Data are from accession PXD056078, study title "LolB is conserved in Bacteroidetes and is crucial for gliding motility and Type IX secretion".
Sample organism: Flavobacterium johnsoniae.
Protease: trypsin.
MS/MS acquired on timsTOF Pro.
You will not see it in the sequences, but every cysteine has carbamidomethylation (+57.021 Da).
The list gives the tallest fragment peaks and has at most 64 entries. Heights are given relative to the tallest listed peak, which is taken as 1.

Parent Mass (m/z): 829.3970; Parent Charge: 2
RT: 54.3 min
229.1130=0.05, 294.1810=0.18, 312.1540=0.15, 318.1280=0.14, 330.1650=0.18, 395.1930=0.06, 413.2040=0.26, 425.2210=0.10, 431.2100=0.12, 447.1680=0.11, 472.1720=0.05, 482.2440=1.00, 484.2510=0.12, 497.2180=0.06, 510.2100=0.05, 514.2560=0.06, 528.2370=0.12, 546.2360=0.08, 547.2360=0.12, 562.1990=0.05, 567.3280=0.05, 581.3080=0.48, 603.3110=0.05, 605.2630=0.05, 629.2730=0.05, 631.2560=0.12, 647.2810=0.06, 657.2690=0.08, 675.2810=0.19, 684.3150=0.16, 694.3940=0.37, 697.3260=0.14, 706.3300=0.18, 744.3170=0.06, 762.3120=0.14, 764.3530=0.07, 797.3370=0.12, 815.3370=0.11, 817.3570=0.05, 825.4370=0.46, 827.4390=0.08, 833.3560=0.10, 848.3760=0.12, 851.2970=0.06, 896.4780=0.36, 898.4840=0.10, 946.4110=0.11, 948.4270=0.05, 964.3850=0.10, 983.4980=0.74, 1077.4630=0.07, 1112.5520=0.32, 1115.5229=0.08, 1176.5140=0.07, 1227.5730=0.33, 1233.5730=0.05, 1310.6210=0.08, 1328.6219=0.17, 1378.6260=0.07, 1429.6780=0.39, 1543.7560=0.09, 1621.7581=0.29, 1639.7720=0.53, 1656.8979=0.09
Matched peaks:
294.1810	y2
312.1540	b3-H2O
318.1280	TTD internal
330.1650	b3
413.2040	b4-H2O
425.2210	y3
431.2100	b4
447.1680	TTDE internal
482.2440	y4
528.2370	b5-H2O
546.2360	b5
581.3080	y5
657.2690	b6-H2O
675.2810	b6
694.3940	y6
706.3300	y13-H2O++
744.3170	b7-H2O
762.3120	b7
815.3370	b8-H2O
825.4370	y7
833.3560	b8
896.4780	y8
964.3850	b9
983.4980	y9
1077.4630	b10
1112.5520	y10
1227.5730	y11
1233.5730	b12
1310.6210	y12-H2O
1328.6219	y12
1429.6780	y13
Peptide call: DLTTDESAMLVGMFK [99%]
Modified residues: none; Formula: C71H116N16O25S2; Error: +3.3 ppm; Bonds covered: 12 of 14; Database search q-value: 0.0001; Protein: Penicillin-binding protein 1A (mrcA, Q8KRN9); Residues: 206-220; Organism: Flavobacterium johnsoniae; Residues whose order the peaks leave open: D1-L2, F14-K15